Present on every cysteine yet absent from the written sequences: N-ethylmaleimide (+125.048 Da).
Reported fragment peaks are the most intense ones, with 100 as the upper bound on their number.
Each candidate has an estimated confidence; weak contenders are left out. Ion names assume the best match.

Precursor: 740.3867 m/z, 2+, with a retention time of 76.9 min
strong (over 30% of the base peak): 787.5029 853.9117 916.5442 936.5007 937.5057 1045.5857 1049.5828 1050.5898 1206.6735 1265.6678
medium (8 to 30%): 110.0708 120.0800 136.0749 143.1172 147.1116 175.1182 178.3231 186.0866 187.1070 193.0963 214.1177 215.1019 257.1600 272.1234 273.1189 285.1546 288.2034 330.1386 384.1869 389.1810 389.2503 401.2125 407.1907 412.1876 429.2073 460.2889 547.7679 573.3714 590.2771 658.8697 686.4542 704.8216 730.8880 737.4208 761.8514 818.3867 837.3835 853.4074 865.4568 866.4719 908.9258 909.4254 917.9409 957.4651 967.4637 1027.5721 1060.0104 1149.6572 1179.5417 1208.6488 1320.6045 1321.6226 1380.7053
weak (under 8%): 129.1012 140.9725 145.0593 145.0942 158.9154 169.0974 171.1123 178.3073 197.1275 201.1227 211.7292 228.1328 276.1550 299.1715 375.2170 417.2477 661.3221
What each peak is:
ion	m/z
y1+ +R	175.1182
y2+ +L	288.2034
y3+ +T	389.2503
y4+ +A	460.2889
y5+ +L	573.3714
y6+ +L	686.4542
y7+ +T	787.5029
y8+ +E	916.5442
y9+ +E	1045.5857
y10+ +Y	1208.6488
y11+ +G	1265.6678
y12+ +D	1380.7053
b2+ +VD	215.1019
b3+ +G	272.1234
y9-H2O+	1027.5721
a2+	187.1070
imm. Y	136.0749
Candidate peptides:
1. VDGYEETLLATLR | very high
Elemental formula: C65H106N16O23
Calculated monoisotopic mass: 1478.7617 Da
Bond coverage: 12 of 12
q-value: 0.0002
Measured neutral mass: 1478.759 Da
Order not fixed by the main ion series: none
Likely also present: SGQGVLAEFTLVEK, charge 2, m/z 739.40; its peaks: b2+ 145.0593, y1+ 147.1116, b3+ 273.1189, y2+ 276.1550, b4+ 330.1386, b5+ 429.2073, y8+ 936.5007, y9+ 1049.5828

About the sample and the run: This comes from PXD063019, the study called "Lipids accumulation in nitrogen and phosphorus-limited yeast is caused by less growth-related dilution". Species listed for the study: Yarrowia lipolytica and Rhodotorula toruloides. The sample: strain: IFO0880; material: cells; method: label-free data-dependent acquisition, Orbitrap Fusion Lumos. The protease here was trypsin. MS/MS fragmentation: HCD.